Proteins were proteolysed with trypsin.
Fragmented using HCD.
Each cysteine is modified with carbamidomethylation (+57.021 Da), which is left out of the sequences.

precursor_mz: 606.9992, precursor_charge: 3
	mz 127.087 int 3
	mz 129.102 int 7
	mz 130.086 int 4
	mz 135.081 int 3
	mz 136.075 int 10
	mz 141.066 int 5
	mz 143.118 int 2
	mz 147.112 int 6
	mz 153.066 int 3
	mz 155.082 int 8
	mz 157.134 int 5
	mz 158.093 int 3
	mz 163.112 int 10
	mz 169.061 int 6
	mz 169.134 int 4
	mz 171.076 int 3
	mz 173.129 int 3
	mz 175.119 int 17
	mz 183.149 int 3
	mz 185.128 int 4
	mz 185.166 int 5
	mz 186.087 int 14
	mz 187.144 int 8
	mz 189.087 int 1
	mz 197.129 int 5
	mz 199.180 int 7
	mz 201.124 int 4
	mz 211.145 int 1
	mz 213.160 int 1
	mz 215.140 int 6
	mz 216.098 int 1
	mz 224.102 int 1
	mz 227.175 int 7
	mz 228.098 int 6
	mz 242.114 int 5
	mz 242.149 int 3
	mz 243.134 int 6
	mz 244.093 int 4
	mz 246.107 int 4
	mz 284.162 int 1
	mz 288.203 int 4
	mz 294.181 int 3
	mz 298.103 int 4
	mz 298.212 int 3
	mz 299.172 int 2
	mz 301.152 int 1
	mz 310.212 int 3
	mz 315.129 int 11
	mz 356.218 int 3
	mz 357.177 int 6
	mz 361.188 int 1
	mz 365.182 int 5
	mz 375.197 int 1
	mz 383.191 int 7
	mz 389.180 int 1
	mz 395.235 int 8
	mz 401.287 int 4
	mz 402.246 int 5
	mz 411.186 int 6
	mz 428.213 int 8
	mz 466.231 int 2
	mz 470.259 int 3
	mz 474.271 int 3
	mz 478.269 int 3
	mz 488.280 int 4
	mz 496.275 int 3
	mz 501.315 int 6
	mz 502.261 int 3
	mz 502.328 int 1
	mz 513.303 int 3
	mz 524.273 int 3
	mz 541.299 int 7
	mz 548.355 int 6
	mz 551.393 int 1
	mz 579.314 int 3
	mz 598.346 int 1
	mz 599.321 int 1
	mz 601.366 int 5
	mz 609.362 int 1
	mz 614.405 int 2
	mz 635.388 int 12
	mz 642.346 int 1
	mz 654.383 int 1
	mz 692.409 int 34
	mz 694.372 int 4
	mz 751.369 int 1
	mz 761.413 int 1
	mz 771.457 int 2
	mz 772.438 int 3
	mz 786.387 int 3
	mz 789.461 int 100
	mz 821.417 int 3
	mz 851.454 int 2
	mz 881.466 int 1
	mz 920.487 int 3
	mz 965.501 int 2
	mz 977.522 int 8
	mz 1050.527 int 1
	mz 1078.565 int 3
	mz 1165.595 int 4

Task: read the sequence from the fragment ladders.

The 3+ precursor at m/z 606.9992 corresponds to a neutral mass of 1817.976 Da.

The y ions, taken from the C-terminus, build up from water plus a proton (19.018):
y1 175.119: +156.101 = R
y2 288.203: +113.084 = L/I
y3 401.287: +113.084 = L/I
y4 548.355: +147.068 = F
y5 635.388: +87.033 = S
y6 692.409: +57.021 = G
y7 789.461: +97.052 = P
y9 977.522: +188.061 = a gap, perhaps G + M, or S + T
y10 1078.565: +101.043 = T
y11 1165.595: +87.030 = S
From the end of the y ladder to the whole peptide (MH+): 653.39 = a stretch of undetermined residues

b ions: N-terminus first, starting mass one proton (1.007):
b2 186.087: +185.080 = a gap, perhaps A + N, or G + Q
b3 315.129: +129.042 = E
b4 428.213: +113.084 = L/I
b5 541.299: +113.086 = L/I
b6 654.383: +113.084 = L/I

These singly charged ions give only part of the sequence: [185.080]ELLLST[188.061]PGSFLLR. I and L are not distinguished.

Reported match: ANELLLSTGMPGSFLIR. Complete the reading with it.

185.080 Da is AN, whose residues add up to 185.080.
188.061 Da is GM, whose residues add up to 188.062.
Peptide mass: 1817.971 Da (calculated).

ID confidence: firm, 99%
Peaks accounted for: {"internal PG-CO": 127.087, "internal PG": 155.082, "a2+": 158.093, "b2-NH3+": 169.061, "internal ST-H2O": 171.076, "internal LS-CO": 173.129, "y1+": 175.119, "b2+": 186.087, "internal ST": 189.087, "internal LL-CO": 199.180, "internal LS": 201.124, "internal EL-CO": 215.140, "internal NE-CO": 216.098, "internal PGS-H2O": 224.102, "internal LL": 227.175, "internal STG-H2O": 228.098, "internal PGS": 242.114, "internal EL": 243.134, "internal NE": 244.093, "internal STG": 246.107, "y2+": 288.203, "b3-NH3+": 298.103, "b3+": 315.129, "internal ELL": 356.218, "internal NEL": 357.177, "internal PGSF": 389.180, "y7++": 395.235, "y3+": 401.287, "b4-NH3+": 411.186, "b4+": 428.213, "internal NELL": 470.259, "a5+": 513.303, "b5-NH3+": 524.273, "b5+": 541.299, "y4+": 548.355, "y5+": 635.388, "b6+": 654.383, "y6+": 692.409, "y7-H2O+": 771.457, "y7-NH3+": 772.438, "y7+": 789.461, "b9-H2O+": 881.466, "y9+": 977.522, "y10+": 1078.565, "y11+": 1165.595}